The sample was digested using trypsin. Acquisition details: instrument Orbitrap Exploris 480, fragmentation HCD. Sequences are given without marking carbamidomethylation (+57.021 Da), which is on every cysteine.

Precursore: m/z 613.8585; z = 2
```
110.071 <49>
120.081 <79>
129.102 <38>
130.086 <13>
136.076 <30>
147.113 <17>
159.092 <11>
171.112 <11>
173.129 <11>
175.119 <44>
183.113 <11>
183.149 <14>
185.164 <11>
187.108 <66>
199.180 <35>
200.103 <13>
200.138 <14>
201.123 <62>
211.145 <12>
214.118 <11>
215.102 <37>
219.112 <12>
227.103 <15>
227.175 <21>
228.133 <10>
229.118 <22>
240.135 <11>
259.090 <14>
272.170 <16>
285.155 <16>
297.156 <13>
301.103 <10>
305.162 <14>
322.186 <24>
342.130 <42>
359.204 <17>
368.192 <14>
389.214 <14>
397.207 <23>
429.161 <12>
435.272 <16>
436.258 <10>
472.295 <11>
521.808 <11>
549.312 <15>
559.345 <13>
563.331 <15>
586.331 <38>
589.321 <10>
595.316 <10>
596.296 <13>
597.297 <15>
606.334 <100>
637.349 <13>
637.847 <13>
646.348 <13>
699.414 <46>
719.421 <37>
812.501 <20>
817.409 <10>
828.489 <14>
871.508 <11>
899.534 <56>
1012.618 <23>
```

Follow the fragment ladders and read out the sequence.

Converting the precursor at m/z 613.8585 (2+) to neutral mass gives 1225.702 Da.

y ladder, starting at 19.018 for water plus a proton, read from the C-terminus:
y1 175.119: +156.101 = R
y2 272.170: +97.051 = P
y3 359.204: +87.034 = S
y4 472.295: +113.091 = L/I
y5 586.331: +114.036 = N
y6 699.414: +113.083 = L/I
y7 812.501: +113.087 = L/I
y8 899.534: +87.033 = S
y9 1012.618: +113.084 = L/I
Step from the last y ion to MH+: 214.09 = possibly D + V (order not shown)

From these steps alone: [gap 214.09]LSLLNLSPR. Any L could be I.

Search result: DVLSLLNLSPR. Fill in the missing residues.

DV weighs 214.095, for the gap of 214.09.
Its calculated mass is 1225.703 Da, and the precursor gives 1225.702.

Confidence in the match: almost certain, 99%
Assigned peaks: a2 (187.11); y8 (899.53); y6 (699.41); y1 (175.12); y5 (586.33); b2 (215.10); y9 (1012.62); b4-H2O (397.21); y7 (812.50); y3 (359.20); y2 (272.17); y5-NH3²⁺ (285.16); y4 (472.30)